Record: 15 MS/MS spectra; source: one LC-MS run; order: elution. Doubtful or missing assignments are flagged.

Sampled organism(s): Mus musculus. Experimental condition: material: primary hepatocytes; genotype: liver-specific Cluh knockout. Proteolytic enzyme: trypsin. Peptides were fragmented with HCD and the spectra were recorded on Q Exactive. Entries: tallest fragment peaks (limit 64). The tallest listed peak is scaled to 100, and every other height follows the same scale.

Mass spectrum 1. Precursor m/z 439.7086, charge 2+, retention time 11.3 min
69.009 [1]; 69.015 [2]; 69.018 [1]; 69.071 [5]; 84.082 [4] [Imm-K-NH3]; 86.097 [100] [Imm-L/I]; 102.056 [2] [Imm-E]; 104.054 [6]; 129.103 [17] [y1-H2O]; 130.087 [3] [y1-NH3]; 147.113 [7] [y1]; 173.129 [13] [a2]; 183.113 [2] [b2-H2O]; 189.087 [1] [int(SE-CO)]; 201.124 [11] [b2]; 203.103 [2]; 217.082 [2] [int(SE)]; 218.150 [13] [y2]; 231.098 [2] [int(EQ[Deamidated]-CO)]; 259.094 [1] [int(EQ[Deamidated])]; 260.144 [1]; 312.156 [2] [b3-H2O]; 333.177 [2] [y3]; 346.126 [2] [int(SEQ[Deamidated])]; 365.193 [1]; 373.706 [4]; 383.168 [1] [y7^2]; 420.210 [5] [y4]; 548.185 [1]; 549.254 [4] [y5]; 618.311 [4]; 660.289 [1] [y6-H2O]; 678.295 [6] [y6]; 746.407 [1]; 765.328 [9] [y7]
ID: ISEQ[Deamidated]SDAK (confidence 99%)

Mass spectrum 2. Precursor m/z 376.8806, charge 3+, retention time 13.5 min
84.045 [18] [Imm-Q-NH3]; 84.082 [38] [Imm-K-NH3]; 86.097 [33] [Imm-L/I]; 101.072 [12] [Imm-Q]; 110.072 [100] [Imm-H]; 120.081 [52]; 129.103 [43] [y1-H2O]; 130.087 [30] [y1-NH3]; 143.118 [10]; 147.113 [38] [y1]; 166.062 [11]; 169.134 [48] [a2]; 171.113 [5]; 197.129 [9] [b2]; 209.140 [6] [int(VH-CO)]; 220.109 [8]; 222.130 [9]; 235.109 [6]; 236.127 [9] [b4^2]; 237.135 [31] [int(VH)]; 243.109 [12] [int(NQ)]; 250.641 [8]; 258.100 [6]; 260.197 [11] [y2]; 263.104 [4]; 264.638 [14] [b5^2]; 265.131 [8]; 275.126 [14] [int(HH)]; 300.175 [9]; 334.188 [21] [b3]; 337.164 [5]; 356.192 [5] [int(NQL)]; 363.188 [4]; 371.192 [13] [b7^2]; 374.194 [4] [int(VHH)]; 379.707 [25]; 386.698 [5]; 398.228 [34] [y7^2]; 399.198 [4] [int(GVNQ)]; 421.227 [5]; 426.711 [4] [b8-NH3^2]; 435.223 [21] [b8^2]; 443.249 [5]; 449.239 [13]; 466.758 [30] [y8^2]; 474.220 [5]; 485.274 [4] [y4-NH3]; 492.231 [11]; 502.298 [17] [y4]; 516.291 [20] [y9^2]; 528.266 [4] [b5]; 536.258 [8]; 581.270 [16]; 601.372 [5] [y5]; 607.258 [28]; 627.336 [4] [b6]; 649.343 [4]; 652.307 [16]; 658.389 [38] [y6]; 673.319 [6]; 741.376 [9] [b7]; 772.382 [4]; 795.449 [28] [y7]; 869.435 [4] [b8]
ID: PVHHGVNQLK (confidence 99%)

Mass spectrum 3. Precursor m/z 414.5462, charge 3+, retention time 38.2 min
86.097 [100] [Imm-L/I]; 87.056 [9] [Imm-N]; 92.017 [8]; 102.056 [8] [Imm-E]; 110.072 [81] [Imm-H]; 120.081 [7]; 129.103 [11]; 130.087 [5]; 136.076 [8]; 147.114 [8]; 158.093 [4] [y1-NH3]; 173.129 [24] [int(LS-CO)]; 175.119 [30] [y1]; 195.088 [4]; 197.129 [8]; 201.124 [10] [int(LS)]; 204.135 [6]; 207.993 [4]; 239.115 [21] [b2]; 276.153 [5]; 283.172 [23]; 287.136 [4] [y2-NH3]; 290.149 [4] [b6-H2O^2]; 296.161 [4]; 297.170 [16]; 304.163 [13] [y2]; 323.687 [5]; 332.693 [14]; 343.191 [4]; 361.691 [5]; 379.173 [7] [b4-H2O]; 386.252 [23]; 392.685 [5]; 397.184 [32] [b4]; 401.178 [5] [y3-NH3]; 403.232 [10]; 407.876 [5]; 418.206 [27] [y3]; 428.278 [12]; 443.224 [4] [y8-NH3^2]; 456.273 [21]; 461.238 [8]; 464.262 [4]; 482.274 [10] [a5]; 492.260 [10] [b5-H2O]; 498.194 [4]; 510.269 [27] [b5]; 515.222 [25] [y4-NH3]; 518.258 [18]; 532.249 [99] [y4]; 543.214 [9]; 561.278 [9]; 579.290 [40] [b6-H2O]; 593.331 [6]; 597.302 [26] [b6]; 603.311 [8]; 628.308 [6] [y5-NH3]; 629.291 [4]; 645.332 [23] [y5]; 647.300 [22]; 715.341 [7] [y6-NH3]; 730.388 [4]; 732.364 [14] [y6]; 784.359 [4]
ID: HTTGLSLNNER (confidence 99%)

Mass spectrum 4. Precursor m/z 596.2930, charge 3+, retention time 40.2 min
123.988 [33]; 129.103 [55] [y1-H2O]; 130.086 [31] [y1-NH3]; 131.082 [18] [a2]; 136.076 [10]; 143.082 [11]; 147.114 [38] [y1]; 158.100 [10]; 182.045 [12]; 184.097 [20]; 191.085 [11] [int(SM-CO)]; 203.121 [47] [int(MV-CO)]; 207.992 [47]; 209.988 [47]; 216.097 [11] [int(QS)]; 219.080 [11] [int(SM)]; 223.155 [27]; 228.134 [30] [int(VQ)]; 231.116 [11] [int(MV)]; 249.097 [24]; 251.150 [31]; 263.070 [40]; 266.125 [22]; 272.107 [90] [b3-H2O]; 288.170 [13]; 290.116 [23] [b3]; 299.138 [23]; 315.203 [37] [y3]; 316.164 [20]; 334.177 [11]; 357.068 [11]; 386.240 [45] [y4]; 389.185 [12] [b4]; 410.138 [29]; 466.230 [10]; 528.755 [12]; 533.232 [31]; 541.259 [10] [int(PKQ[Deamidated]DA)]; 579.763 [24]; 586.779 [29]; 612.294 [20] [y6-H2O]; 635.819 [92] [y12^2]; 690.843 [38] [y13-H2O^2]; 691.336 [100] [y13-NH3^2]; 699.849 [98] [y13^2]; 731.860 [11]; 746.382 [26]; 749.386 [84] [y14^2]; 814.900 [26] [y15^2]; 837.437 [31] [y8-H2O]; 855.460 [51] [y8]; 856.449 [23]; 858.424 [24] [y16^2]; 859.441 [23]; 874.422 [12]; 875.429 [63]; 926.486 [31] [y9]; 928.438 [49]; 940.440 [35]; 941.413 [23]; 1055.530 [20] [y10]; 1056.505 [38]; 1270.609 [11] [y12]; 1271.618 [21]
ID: ASMVQSQEAPKQ[Deamidated]DAPAK (confidence 95%)

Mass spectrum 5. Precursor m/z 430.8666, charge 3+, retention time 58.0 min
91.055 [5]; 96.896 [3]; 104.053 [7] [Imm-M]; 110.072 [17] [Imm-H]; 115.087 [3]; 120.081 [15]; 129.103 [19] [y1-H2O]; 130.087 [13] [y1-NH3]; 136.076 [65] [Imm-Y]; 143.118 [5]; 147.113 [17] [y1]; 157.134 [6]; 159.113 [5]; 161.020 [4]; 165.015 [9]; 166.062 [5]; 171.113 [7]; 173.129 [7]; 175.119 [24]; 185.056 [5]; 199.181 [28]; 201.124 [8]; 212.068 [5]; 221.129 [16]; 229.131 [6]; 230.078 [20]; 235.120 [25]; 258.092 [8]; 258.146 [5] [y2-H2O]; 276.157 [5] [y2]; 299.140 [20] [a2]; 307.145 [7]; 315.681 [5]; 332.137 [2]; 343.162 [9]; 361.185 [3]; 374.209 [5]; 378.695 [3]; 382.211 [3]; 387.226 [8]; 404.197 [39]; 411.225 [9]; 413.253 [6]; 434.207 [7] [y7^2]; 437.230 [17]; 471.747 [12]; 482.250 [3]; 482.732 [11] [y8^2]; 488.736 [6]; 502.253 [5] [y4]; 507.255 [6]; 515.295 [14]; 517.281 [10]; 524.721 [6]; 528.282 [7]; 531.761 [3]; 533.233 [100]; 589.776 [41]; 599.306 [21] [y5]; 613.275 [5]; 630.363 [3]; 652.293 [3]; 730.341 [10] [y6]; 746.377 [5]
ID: YYPHMPPEEK (confidence 99%)

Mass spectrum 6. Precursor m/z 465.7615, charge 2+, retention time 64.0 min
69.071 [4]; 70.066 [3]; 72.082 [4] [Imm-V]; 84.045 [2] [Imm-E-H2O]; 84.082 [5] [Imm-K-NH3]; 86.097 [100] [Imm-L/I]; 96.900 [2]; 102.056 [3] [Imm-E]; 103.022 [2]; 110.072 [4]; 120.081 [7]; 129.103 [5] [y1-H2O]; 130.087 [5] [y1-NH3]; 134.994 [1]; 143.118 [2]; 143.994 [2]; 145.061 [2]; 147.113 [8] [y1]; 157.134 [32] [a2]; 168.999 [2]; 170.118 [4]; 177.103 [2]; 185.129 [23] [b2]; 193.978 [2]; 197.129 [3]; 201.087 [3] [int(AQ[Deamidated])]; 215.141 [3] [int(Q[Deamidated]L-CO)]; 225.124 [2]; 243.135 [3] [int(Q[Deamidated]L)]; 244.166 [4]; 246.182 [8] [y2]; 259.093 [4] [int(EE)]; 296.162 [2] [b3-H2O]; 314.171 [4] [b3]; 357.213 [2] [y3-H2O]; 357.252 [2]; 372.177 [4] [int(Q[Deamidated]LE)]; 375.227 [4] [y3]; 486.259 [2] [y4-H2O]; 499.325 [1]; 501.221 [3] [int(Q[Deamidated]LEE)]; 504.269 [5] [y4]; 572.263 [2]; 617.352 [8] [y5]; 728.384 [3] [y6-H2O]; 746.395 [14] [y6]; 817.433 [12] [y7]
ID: IAQ[Deamidated]LEEVK (confidence 99%)

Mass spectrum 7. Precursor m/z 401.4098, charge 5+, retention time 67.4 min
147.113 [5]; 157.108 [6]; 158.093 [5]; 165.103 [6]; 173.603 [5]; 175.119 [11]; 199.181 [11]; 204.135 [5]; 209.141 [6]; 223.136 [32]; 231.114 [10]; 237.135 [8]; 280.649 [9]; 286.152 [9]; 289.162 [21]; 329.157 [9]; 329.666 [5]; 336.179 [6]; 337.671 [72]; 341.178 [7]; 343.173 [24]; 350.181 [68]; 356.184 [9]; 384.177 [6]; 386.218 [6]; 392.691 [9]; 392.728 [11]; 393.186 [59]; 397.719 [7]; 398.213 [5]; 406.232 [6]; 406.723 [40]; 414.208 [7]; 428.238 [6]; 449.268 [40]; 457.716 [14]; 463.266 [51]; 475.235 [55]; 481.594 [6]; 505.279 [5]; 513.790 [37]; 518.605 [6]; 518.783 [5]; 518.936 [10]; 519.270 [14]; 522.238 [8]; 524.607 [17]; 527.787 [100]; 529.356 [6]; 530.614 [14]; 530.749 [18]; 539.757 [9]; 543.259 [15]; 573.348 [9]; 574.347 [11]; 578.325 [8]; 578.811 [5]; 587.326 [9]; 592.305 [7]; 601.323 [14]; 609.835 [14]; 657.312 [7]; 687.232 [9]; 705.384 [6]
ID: no peptide assigned

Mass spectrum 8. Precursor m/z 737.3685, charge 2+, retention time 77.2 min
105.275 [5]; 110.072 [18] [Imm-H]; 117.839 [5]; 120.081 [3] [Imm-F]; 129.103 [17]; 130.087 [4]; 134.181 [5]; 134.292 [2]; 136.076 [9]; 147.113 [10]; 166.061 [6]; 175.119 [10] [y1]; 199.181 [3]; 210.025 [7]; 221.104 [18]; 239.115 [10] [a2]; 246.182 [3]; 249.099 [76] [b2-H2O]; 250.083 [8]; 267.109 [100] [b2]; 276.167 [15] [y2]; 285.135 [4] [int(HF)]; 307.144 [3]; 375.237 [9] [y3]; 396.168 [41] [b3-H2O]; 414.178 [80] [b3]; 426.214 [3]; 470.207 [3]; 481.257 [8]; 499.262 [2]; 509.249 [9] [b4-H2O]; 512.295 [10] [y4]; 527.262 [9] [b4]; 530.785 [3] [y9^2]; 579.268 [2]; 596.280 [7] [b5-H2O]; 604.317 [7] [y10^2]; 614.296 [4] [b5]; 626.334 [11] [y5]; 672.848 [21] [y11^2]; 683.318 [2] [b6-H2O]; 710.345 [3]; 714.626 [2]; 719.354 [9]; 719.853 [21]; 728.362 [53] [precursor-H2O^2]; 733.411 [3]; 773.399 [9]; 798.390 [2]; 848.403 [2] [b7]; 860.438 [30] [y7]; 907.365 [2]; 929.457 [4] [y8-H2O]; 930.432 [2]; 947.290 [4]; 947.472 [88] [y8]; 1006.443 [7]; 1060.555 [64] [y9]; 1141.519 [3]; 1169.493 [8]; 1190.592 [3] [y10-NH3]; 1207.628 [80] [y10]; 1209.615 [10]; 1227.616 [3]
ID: EHFLSSFNHVTR (confidence 99%)

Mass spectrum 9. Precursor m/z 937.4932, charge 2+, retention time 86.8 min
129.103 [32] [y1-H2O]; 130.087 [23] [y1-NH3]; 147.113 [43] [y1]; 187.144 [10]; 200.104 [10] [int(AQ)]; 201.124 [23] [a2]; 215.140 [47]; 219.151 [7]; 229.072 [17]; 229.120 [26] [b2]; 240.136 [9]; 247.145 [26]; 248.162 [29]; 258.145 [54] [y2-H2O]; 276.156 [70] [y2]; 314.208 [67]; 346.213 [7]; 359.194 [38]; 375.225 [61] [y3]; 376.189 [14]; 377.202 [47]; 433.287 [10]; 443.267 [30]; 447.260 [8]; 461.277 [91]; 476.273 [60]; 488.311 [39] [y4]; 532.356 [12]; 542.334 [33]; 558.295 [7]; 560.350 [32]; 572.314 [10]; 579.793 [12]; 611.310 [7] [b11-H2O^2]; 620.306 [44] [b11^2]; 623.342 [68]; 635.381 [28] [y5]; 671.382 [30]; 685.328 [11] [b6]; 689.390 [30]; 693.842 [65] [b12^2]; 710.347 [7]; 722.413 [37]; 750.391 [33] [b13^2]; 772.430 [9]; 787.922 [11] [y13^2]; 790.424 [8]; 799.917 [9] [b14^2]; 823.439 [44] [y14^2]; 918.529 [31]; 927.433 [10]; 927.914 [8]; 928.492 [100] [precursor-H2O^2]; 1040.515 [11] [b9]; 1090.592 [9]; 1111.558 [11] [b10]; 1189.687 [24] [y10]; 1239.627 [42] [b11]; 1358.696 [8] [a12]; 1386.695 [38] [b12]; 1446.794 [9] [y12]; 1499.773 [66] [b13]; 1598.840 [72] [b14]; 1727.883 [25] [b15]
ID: Q[Deamidated]VAQQEAQRAQFLVEK (confidence 95%)

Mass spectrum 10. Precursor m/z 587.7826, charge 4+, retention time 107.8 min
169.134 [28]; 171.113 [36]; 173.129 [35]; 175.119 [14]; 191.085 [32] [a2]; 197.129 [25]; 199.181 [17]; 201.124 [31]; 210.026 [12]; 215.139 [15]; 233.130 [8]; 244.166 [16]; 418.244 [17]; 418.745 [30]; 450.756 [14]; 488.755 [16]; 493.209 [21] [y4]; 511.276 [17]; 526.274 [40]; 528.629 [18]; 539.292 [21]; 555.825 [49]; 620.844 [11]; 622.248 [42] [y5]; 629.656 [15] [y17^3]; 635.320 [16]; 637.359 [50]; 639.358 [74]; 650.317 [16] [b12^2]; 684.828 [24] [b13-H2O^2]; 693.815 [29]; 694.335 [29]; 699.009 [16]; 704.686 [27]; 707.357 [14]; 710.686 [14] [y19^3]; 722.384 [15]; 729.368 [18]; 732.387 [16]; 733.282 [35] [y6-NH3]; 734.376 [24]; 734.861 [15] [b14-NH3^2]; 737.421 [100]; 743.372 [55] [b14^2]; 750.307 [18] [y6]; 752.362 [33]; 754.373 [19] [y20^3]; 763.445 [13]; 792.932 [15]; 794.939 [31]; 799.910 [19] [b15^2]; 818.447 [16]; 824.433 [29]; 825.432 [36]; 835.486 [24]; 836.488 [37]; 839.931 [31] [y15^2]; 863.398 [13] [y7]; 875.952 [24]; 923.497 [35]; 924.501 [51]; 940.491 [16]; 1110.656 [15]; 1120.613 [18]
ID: SMQN[Deamidated]HAAVFRVGSVLQEGC[Carbamidomethyl]EK (confidence 50%) or SMQ[Deamidated]NHAAVFRVGSVLQEGC[Carbamidomethyl]EK (confidence 30%)
Same sequence; the site is what is uncertain.

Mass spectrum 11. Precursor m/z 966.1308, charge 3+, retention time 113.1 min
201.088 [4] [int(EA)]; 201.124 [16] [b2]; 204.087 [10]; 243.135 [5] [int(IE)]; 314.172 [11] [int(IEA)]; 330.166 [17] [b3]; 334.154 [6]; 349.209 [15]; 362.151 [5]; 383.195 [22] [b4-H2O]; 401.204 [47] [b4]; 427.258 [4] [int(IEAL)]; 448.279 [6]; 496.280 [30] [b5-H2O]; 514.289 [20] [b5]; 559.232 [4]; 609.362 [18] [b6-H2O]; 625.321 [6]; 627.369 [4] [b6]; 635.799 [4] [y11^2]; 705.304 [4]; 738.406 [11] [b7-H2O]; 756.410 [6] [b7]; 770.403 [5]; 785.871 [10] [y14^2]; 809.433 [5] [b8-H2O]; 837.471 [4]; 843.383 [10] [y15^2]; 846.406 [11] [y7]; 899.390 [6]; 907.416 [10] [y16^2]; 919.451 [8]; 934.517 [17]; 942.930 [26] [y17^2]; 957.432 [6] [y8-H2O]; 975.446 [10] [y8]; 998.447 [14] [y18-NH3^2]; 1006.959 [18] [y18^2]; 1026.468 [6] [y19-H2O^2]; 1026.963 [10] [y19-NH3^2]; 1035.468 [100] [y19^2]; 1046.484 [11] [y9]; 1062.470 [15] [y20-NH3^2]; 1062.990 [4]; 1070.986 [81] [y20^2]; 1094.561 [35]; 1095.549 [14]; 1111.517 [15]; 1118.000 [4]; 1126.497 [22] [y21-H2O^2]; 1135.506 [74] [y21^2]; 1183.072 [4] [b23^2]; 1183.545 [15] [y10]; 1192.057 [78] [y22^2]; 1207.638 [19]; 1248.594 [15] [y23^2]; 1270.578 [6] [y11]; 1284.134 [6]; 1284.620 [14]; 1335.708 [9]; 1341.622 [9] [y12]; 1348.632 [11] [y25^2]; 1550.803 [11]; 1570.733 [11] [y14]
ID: SIEALLEAGQAQDTQASHAEANQ[Deamidated]QQTR (confidence 25%) or SIEALLEAGQAQDTQASHAEANQQQ[Deamidated]TR (confidence 25%) or SIEALLEAGQAQDTQASHAEANQQ[Deamidated]QTR (confidence 25%) or SIEALLEAGQAQDTQASHAEAN[Deamidated]QQQTR (confidence 20%)
Same sequence; the site is what is uncertain.

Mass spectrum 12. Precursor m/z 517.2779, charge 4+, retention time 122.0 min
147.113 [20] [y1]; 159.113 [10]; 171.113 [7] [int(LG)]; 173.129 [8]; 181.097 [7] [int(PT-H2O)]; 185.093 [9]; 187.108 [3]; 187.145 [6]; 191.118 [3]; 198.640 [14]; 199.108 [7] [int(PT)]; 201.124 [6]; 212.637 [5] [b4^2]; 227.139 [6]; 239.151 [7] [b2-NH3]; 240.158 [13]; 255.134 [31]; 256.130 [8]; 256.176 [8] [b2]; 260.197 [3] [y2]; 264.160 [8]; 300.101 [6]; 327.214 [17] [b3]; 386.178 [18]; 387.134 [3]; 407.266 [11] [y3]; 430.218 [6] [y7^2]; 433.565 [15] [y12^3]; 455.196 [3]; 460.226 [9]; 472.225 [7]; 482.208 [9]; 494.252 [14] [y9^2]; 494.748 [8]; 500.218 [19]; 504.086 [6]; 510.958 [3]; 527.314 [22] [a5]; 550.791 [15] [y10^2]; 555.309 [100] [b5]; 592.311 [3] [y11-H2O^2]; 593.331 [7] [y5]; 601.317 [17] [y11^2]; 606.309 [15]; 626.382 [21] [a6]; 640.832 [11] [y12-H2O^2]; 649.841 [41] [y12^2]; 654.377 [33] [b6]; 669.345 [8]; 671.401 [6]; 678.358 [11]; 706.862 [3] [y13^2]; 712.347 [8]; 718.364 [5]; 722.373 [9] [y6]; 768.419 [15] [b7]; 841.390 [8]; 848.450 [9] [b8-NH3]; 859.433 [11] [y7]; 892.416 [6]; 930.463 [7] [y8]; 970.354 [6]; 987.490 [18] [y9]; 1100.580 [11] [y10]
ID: VRAPMVNPTLGAHEADFLK (confidence 99%)

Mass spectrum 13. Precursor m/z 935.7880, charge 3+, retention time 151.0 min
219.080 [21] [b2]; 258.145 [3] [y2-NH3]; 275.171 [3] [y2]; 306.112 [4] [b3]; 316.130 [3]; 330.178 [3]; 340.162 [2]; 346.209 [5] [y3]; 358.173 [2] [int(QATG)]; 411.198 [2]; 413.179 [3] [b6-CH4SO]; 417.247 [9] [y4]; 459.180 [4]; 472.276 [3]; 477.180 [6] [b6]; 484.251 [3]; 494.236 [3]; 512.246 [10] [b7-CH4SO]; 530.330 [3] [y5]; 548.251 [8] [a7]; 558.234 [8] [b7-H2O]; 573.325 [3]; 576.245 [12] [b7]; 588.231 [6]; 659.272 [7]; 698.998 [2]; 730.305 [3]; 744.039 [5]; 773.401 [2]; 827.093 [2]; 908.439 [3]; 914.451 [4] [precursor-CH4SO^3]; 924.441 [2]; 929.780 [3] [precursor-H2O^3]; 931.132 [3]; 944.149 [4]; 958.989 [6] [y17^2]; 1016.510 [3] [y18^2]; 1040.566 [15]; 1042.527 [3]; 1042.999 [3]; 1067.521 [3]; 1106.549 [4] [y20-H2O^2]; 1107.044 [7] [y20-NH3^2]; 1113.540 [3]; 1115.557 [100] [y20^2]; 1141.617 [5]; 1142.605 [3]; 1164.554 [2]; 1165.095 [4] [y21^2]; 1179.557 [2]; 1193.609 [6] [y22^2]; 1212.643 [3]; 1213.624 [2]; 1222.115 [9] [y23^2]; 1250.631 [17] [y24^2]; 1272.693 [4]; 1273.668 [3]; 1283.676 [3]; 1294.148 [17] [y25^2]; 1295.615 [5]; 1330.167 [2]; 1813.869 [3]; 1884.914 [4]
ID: M[Oxidation]ASGGGVPTDEEQATGLEREIMIAAQK (confidence 90%)

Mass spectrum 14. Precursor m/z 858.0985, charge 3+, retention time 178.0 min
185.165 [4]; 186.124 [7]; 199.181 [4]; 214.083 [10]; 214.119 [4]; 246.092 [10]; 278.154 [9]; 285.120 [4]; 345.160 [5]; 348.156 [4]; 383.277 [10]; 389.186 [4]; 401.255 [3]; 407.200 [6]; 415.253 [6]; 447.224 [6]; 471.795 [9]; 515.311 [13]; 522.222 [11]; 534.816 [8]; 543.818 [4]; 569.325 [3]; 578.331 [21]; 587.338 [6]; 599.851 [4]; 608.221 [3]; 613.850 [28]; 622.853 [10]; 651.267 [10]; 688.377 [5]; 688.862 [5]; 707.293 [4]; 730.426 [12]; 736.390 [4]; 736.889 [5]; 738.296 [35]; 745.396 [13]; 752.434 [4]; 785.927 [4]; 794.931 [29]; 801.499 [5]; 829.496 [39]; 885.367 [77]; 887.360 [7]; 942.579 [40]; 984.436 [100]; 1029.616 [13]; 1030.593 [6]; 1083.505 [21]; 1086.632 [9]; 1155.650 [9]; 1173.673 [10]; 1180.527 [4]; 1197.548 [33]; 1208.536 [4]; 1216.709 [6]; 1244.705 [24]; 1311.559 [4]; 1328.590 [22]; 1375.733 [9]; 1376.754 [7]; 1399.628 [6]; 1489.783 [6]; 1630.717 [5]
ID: not identified

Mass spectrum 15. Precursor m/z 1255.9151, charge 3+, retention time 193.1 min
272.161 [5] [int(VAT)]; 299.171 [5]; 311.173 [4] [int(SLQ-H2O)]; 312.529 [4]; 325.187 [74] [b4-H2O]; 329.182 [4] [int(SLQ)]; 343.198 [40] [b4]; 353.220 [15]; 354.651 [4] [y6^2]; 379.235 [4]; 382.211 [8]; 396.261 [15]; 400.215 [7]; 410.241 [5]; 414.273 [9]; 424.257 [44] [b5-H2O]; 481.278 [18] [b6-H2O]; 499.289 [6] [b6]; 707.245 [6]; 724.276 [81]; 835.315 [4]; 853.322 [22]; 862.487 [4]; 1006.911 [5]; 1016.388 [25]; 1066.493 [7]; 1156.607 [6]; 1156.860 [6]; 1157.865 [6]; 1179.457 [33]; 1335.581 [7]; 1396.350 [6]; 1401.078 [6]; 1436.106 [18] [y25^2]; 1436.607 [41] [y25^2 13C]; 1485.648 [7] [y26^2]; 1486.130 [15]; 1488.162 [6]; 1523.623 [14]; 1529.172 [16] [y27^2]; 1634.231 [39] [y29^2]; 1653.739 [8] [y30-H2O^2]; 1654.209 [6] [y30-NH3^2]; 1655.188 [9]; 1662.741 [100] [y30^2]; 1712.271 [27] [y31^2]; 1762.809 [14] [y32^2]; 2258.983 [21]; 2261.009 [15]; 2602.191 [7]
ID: AVATVGPISVAM[Oxidation]DASHPSLQFYSSGIYYEP[Oxidation]NC[Carbamidomethyl]SSK (confidence 10%) or AVATVGPISVAMDASHP[Oxidation]SLQFYSSGIYYEP[Oxidation]NC[Carbamidomethyl]SSK (confidence 10%) or AVATVGPISVAM[Oxidation]DASH[Oxidation]PSLQFYSSGIYYEPNC[Carbamidomethyl]SSK (confidence 5%) or AVATVGPISVAM[Oxidation]DASHP[Oxidation]SLQFYSSGIYYEPNC[Carbamidomethyl]SSK (confidence 5%)
Same sequence; the site is what is uncertain.